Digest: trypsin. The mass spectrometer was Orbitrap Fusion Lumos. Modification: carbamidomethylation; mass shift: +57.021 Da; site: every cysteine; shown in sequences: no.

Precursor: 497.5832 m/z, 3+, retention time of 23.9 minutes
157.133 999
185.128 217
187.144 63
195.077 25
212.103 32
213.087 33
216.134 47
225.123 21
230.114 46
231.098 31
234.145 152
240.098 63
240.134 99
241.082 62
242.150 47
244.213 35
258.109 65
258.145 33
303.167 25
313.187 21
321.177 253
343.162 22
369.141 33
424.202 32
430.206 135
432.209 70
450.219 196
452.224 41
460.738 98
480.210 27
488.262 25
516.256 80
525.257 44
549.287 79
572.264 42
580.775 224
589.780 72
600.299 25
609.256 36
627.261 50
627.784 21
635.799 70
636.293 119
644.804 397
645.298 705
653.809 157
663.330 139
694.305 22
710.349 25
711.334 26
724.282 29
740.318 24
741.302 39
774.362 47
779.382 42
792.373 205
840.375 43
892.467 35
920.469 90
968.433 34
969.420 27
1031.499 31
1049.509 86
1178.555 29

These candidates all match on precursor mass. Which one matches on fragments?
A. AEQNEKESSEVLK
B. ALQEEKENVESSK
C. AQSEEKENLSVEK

It's B: ALQEEKENVESSK.

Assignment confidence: 99%
Peak assignments: 234.145 (y2), 321.177 (y3), 450.219 (y4), 549.287 (y5), 663.330 (y6), 792.373 (y7), 920.469 (y8), 460.738 (y8 2+), 1049.509 (y9), 525.257 (y9 2+), 1178.555 (y10), 589.780 (y10 2+), 653.809 (y11 2+), 710.349 (y12 2+), 185.128 (b2), 313.187 (b3), 216.134 (y2-H2O), 303.167 (y3-H2O), 432.209 (y4-H2O), 774.362 (y7-H2O), 452.224 (y8-NH3 2+), 1031.499 (y9-H2O), 516.256 (y9-H2O 2+), 580.775 (y10-H2O 2+), 644.804 (y11-H2O 2+), 645.298 (y11-NH3 2+), 157.133 (a2), 230.114 (QE-CO internal), 240.098 (QE-H2O internal), 240.134 (EK-H2O internal), 242.150 (LQ internal), 258.109 (QE internal), 258.145 (EK internal), 343.162 (ENV internal)